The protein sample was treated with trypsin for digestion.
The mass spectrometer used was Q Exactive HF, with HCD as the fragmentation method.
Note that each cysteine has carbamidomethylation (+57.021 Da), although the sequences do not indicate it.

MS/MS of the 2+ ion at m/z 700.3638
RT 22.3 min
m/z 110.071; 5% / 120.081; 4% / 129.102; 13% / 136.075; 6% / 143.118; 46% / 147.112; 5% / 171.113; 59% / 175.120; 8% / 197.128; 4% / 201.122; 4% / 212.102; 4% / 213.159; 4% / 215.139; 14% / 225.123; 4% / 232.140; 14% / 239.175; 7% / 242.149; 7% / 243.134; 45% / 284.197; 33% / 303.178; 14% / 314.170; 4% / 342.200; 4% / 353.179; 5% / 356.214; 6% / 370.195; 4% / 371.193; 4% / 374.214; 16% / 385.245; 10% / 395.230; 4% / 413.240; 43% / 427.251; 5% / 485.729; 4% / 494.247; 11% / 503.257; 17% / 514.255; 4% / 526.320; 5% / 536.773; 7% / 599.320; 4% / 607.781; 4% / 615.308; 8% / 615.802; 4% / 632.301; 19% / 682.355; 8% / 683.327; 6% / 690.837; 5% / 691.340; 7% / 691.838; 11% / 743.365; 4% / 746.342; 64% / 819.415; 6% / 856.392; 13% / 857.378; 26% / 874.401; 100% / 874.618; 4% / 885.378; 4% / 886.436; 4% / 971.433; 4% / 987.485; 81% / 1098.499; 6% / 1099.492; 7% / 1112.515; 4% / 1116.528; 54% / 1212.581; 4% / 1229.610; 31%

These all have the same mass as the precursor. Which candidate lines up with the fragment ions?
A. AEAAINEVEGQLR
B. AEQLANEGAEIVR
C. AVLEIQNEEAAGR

C
b and y ions matched to peaks: 2 for A, 1 for B and 17 for C.

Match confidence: 99%
Marked peaks:
y8: 874.401
y9: 987.485
y7: 746.342
b2: 171.113
y10: 1116.528
a2: 143.118
internal-LE: 243.134
b4: 413.240
b3: 284.197
y11: 1229.610
y8-17: 857.378
y6: 632.301
y5: 503.257
y4: 374.214
y3: 303.178
internal-LE-28: 215.139
y2: 232.140
y8-18: 856.392
y9^2+: 494.247
a4: 385.245
y11^2+: 615.308
y1: 175.120
internal-IQ: 242.149
y10-17: 1099.492
internal-EIQ-18: 353.179
b5: 526.320
internal-VLE: 342.200
b4-18: 395.230
internal-VL: 213.159
y11-17: 1212.581
y9-17^2+: 485.729
internal-EIQ: 371.193
internal-LE-18: 225.123